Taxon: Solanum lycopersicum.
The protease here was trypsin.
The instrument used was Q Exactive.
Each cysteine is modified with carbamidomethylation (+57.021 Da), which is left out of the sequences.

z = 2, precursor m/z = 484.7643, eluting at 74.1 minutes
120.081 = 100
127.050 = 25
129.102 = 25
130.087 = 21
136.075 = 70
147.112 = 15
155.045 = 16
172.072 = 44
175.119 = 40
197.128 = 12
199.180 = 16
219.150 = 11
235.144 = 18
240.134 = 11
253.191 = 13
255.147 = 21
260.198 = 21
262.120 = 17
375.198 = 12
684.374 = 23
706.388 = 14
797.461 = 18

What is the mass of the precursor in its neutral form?
It comes to 967.514 Da, via (m/z − 1.00728) × 2.

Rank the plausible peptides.
GNLFNYLK
Chance of being right: 99%

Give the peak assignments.
y1 +K at 147.11 | y2 +L at 260.20 | y5 +FNY at 684.37 | y6 +L at 797.46 | b2 +GN at 172.07 | y1-H2O at 129.10 | y1-NH3 at 130.09 | b2-NH3 at 155.05 | internal-FN at 262.12 | imm(F) at 120.08 | imm(Y) at 136.08

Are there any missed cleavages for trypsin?
The peptide contains none.

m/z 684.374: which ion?
The annotation at m/z 684.374 is y5, which stands for the last 5 residues (FNYLK), charge 1+.

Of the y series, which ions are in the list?
y1, y2, y5 and y6.

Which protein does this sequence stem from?
Uncharacterized protein (LOC101264531, A0A3Q7H6Y1), residues 147 to 154.